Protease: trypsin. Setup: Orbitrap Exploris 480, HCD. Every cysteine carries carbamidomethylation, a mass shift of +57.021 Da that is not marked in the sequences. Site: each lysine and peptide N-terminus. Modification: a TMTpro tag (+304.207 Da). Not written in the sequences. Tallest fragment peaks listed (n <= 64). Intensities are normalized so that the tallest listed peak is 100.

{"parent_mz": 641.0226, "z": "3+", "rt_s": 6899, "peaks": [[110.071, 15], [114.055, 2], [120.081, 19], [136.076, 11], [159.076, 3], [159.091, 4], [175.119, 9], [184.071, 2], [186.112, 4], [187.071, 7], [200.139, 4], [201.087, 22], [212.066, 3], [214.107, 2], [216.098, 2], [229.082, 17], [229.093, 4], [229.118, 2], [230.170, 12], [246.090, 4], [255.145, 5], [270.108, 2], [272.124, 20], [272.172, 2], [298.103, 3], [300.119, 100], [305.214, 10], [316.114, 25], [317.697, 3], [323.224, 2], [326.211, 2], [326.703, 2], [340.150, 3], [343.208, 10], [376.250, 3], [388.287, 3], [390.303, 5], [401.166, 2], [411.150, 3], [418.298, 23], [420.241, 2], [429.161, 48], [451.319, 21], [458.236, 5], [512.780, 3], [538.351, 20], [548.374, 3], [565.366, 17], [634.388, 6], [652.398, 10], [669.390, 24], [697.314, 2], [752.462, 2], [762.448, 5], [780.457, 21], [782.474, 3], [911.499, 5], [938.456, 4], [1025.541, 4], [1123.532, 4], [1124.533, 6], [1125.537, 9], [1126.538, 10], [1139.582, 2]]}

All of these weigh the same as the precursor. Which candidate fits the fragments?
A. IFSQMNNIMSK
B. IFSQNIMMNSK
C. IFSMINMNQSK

IFSQMNNIMSK (A). Looking at matched b and y ions, we get 11 for A, 7 for B and 8 for C.

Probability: 99%
Peak annotations:
- y1+, 451.319
- y2+, 538.351
- y3+, 669.390
- y4+, 782.474
- b1+, 418.298
- b2+, 565.366
- b3+, 652.398
- b4+, 780.457
- b5+, 911.499
- b6+, 1025.541
- b7+, 1139.582
- b3-H2O+, 634.388
- b4-H2O+, 762.448
- a1+, 390.303
- a4+, 752.462
- imm F, 120.081
- tag ion, 305.214